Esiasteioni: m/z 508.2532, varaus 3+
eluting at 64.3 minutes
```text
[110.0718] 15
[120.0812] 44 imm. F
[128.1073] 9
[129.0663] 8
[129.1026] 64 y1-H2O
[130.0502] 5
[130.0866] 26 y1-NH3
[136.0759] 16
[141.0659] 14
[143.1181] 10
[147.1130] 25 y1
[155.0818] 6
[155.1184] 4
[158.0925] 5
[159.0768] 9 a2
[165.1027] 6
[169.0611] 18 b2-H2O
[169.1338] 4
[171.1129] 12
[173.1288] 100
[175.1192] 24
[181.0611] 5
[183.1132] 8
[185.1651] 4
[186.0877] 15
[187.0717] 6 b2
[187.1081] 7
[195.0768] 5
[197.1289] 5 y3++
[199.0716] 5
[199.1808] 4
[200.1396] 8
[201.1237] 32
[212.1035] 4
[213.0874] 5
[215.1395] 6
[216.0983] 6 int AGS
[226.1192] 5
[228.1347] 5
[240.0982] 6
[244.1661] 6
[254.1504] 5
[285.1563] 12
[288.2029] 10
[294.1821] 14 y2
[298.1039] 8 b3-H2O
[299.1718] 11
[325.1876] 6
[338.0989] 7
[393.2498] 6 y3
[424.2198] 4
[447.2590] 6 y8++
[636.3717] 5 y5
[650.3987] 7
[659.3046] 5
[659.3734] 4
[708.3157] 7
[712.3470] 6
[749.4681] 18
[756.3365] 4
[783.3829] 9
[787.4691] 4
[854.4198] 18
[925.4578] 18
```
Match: EGEQDAGSLKDVFK
Confidence in the match: 99%
Modified residues: none
Formula: C65H103N17O25
Monoisotopic mass: 1521.7311 Da
Precursor mass error: +4.4 ppm
Share of listed intensity explained: 31%
Bonds covered: 6 of 13
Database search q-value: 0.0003
Order taken from the database: E1-G2, E3-A6, G7-L9, K10-D11

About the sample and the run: The origin of the sample is Mus musculus. Sample details: strain: C57BL/6J; material: isolated lung alveolar type 2 cells; genotype: Sftpc I73T knock-in (I73T/CreERT). The sample was digested using trypsin. Fragmentation: HCD; instrument: Q Exactive HF.